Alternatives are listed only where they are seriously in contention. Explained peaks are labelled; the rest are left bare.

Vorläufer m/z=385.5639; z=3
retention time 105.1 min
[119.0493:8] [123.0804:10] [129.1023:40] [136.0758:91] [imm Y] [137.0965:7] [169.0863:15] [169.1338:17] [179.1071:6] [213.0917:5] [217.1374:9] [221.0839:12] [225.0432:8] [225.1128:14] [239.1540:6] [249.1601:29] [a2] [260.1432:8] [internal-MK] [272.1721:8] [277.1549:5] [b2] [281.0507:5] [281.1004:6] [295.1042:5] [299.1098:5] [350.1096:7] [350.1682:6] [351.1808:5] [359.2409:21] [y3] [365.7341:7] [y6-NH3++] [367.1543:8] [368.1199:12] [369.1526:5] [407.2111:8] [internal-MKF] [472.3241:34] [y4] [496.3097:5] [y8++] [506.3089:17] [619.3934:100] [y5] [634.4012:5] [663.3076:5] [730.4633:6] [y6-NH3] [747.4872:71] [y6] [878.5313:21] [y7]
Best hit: YLMKFLARL
How sure: confident
Modifications: none
Formula: C56H91N13O11S
Calculated monoisotopic mass: 1153.6682 Da
Explained intensity: 61%
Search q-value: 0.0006
Observed mass: 1153.670 Da

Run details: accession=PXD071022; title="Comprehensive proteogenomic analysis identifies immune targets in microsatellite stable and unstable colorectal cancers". Organism: Homo sapiens. Recorded for this sample: material: primary tumor tissue (colon); clinical group: colorectal adenocarcinoma; extract: HLA class I peptides (W6/32 immunoprecipitation). The peptides under study were measured in the absence of a protease digestion step. For these measurements the instrument was Orbitrap Ascend.